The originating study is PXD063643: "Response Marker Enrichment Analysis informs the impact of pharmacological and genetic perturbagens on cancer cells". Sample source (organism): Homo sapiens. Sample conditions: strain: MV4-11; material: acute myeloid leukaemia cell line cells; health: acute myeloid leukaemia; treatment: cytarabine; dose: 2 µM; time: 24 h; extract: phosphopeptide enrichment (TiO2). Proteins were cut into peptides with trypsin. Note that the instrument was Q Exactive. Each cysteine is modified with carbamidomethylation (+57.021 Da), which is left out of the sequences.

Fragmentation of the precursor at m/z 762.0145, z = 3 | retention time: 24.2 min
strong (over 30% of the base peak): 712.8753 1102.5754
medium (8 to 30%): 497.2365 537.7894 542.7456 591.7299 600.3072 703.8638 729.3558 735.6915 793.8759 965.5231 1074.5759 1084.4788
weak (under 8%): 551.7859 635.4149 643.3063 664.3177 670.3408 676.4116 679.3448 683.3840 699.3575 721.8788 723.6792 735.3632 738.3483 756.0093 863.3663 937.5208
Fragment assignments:
| m/z | ion |
|---|---|
| 1102.5754 | b(11) |
| 600.3072 | y(6) |
| 1074.5759 | a(11) |
| 542.7456 | y(11)-H3PO4²⁺ |
| 1084.4788 | y(11)-H3PO4 |
| 965.5231 | b(10) |
| 793.8759 | b(16)-H3PO4²⁺ |
| 729.3558 | precursor-H3PO4³⁺ |
| 591.7299 | y(11)²⁺ |
| 756.0093 | precursor-H2O³⁺ |
| 937.5208 | a(10) |
| 551.7859 | b(11)²⁺ |
| 670.3408 | b(14)-H2O²⁺ |
| 683.3840 | b(6) |
| 679.3448 | b(14)²⁺ |
Leading candidate: GNLELRPGGAHPGTCS(+79.97)PSRPGS
Chance of being right: 55%
Measured neutral mass: 2283.022 Da